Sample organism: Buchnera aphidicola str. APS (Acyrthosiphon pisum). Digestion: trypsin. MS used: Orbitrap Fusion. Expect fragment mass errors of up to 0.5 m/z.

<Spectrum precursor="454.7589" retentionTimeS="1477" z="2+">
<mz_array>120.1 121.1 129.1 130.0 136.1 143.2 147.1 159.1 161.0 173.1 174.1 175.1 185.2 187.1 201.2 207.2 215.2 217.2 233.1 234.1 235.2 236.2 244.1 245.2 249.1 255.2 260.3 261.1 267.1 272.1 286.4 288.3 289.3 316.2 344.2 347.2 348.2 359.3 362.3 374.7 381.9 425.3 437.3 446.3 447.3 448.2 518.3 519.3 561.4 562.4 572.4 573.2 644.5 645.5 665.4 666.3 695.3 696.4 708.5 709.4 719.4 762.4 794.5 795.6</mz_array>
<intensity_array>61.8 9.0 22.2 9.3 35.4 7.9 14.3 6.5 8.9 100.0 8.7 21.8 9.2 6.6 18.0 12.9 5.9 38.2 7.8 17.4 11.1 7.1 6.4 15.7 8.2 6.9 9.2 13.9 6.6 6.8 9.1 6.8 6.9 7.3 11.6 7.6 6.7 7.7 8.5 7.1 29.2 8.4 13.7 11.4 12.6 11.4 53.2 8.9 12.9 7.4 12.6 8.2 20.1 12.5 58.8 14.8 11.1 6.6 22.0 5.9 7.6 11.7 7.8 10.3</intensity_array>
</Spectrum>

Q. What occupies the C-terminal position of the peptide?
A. K (lysine).

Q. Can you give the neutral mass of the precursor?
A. A neutral mass of 907.503 Da follows from (m/z − 1.00728) × 2.

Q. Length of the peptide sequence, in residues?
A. Number of residues: 8.

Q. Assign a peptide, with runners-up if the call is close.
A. SIM(ox)LTISK
Confidence: very strong, 99%

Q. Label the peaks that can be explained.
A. 129.1 -> y1-H2O+ | 147.1 -> y1+ | 173.1 -> a2+ | 201.2 -> b2+ | 234.1 -> y2+ | 347.2 -> y3+ | 348.2 -> b3+ | 448.2 -> y4+ | 561.4 -> y5+ | 708.5 -> y6+ | 709.4 -> y6+ iso1 | 762.4 -> b7+